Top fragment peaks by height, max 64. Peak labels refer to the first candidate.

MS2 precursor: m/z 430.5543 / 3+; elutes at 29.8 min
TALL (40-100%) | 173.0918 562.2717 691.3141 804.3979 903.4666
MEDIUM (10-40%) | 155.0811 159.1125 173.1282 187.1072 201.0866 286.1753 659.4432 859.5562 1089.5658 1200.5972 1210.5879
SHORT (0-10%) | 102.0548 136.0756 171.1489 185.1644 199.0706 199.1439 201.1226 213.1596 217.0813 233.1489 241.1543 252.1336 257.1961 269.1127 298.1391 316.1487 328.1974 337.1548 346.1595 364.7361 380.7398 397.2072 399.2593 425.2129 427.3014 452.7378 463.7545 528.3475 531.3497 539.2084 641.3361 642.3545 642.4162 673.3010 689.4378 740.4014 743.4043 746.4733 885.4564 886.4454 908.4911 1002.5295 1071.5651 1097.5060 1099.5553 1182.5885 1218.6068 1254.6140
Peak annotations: 269.1127 is y2 +SY | 425.2129 is y3 +R | 562.2717 is y4 +H | 691.3141 is y5 +E | 346.1595 is y5^2 | 804.3979 is y6 +L | 903.4666 is y7 +V | 1002.5295 is y8 +V | 1089.5658 is y9 +S | 1218.6068 is y10 +E | 201.0866 is b2 +AE | 673.3010 is y5-H2O | 337.1548 is y5-H2O^2 | 885.4564 is y7-H2O | 886.4454 is y7-NH3 | 1071.5651 is y9-H2O | 1200.5972 is y10-H2O | 173.0918 is a2 | 159.1125 is int. SV-CO | 171.1489 is int. VV-CO | 185.1644 is int. VL-CO | 187.1072 is int. SV | 199.0706 is int. ES-H2O | 199.1439 is int. VV | 213.1596 is int. VL | 217.0813 is int. ES | 286.1753 is int. SVV | 298.1391 is int. ESV-H2O | 316.1487 is int. ESV | 399.2593 is int. SVVL | 102.0548 is immonium E | 136.0756 is immonium Y
Best candidate: AESVVLEHRSY (0.99)
Matched intensity: 78%; Bonds covered: 9 of 10; Protein match: Chitinase domain-containing protein 1 (CHID1, Q9BWS9); Protein positions: 57-67; Order not fixed by the main ion series: S10-Y11

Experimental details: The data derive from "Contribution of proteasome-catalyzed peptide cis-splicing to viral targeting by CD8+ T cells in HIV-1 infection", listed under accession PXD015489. organism=Homo sapiens. Sample conditions: strain: C8166; material: T cell line cells; treatment: HIV-1 IIIB infection; extract: HLA class I-bound peptides (W6/32 immunoprecipitation). The spectra come from peptides that were not subjected to protease digestion. Analysis was carried out on Orbitrap Fusion Lumos.